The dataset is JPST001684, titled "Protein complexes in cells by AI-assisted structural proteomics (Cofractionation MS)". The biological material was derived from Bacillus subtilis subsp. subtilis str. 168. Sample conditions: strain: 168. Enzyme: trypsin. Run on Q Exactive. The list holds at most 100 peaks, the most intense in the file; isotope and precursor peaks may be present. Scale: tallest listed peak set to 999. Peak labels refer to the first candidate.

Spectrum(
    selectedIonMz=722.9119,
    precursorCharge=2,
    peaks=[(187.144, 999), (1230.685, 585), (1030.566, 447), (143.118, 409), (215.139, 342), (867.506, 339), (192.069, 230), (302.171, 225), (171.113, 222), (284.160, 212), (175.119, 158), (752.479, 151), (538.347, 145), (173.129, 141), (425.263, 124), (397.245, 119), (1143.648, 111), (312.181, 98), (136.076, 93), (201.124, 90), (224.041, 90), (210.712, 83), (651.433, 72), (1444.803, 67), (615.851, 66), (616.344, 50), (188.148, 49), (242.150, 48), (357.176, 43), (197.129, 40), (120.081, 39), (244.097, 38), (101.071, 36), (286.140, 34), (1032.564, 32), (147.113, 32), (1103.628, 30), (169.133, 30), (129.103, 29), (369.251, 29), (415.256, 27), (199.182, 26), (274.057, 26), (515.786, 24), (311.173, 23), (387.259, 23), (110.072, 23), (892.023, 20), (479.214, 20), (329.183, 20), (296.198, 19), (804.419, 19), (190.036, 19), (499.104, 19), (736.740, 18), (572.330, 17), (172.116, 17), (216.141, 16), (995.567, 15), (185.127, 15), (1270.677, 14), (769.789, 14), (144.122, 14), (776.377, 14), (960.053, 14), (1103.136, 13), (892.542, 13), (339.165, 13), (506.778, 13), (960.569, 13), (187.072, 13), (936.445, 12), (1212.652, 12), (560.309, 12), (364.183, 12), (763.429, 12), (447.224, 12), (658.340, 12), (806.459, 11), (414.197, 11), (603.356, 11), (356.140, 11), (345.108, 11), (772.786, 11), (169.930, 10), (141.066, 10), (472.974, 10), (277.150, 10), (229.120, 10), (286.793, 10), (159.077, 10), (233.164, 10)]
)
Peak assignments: 175.119: y(1) +R, 312.181: y(2) +H, 425.263: y(3) +L, 538.347: y(4) +I, 651.433: y(5) +I, 752.479: y(6) +T, 867.506: y(7) +D, 1030.566: y(8) +Y, 515.786: y(8)^2+, 1143.648: y(9) +L, 572.330: y(9)^2+, 1230.685: y(10) +S, 615.851: y(10)^2+, 215.139: b(2) +TI, 302.171: b(3) +S, 415.256: b(4) +L, 506.778: y(8)-18^2+, 197.129: b(2)-18, 284.160: b(3)-18, 397.245: b(4)-18, 560.309: b(5)-18, 776.377: b(7)-18, 187.144: a(2), 387.259: a(4), 173.129: int(IS-28), 201.124: int(IS), 479.214: int(SLYD), 110.072: H immonium, 136.076: Y immonium, 188.148: a(2) 13C, 216.141: b(2) 13C
Top candidate: TISLYDTIILHR (very strong, 99%)
Calculated monoisotopic mass: 1443.8086 Da
Mass error: +0.5 ppm
Source protein: Bifunctional oligoribonuclease and PAP phosphatase NrnA (nrnA, O34600)
Protein positions: 8-19
Taxon: Bacillus subtilis
Observed mass: 1443.809 Da
Order not shown by the fragments: T1-I2